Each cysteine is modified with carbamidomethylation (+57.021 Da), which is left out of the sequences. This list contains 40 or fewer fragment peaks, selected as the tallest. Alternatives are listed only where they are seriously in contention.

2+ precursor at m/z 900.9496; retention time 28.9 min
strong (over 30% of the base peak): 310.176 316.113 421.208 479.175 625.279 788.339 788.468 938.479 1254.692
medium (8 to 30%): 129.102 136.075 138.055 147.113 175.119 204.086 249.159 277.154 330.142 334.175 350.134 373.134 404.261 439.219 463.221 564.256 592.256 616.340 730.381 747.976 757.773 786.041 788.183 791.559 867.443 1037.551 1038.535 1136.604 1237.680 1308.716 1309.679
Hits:
1. ASGNYATVVAHNPDTKR 99%
Modifications: none
Calculated mass: 1799.8915 Da
Precursor error: -3.8 ppm
Intensity explained: 27%
Bond coverage: 11 of 16
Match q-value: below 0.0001
From protein: Large ribosomal subunit protein uL2 (G4LY29)
Location: 129-145
Species: Schistosoma mansoni
Measured neutral mass: 1799.885 Da
Order not fixed by the main ion series: A1-N4, P13-D14, T15-K16
Annotation:
| m/z | ion |
|---|---|
| 136.075 | imm(Y) |
| 175.119 | y1 |
| 330.142 | b4 |
| 404.261 | y3 |
| 616.340 | y5 |
| 730.381 | y6 |
| 867.443 | y7 |
| 938.479 | y8 |
| 1037.551 | y9 |
| 1136.604 | y10 |
| 1237.680 | y11 |
| 1308.716 | y12 |

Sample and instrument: The biological source of the sample is Schistosoma mansoni. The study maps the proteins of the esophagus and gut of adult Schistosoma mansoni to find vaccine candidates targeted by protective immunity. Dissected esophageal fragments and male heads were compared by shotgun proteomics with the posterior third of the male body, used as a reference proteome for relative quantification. Recorded for this sample: material: male posterior third (back end); time: adult, 45 days after mouse infection; sex: male. The peptides result from digestion with trypsin.